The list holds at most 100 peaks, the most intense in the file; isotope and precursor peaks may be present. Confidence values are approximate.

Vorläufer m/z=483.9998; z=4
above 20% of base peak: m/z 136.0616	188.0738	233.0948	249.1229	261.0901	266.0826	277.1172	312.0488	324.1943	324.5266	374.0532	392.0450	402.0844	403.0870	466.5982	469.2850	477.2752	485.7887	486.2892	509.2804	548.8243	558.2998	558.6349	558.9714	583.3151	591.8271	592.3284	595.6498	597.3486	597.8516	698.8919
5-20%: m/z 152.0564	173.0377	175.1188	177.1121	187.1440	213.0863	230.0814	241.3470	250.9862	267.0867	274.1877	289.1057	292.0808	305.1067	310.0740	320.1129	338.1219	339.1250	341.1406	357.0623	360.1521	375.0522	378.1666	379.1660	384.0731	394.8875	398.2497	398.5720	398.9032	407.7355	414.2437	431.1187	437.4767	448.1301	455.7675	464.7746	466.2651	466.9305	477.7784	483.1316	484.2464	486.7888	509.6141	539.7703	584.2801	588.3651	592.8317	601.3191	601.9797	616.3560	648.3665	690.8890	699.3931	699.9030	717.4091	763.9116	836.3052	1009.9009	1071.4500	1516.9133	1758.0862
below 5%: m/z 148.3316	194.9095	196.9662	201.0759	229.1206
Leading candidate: MEFETLPDPFRRPAAR
Conf.: 99%
Alternatives: none in contention
Formula: C86H133N25O24S | Calculated mass: 1931.9676 Da | Cleavages seen: 9 of 15 | Source protein: histidine kinase (divJ, A0A0H3C5M8) | Residues: 1-16 | Organism: Caulobacter vibrioides | Precursor neutral mass: 1931.970 Da
Assignments: 175.1188 -> y1; 233.0948 -> a2; 261.0901 -> b2; 324.1943 -> y8+++; 324.5266 -> y8+++ isotope; 360.1521 -> DPF internal; 378.1666 -> FET internal; 379.1660 -> FET internal isotope; 394.8875 -> y10+++; 414.2437 -> y4; 466.2651 -> y12+++; 477.2752 -> y8-NH3++; 477.7784 -> y8-NH3++ isotope; 485.7887 -> y8++; 486.2892 -> y8++ isotope; 486.7888 -> y8++ 2nd isotope; 509.2804 -> y13+++; 509.6141 -> y13+++ isotope; 558.2998 -> y14+++; 558.6349 -> y14+++ isotope; 558.9714 -> y14+++ 2nd isotope; 583.3151 -> y10-NH3++; 591.8271 -> y10++; 592.3284 -> y10++ isotope; 592.8317 -> y10++ 2nd isotope; 601.3191 -> y15+++; 648.3665 -> y11++; 698.8919 -> y12++; 699.3931 -> y12++ isotope

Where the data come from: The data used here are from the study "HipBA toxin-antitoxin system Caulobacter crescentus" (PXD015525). This one is from Caulobacter vibrioides NA1000. Experimental condition: strain: NA1000; material: cells; genotype: wild type; time: exponential phase; medium: PYE; extract: SCX fraction, IMAC phosphopeptide enrichment. Digestion of the proteins employed trypsin. Tandem mass spectra were obtained on Q Exactive by means of HCD fragmentation.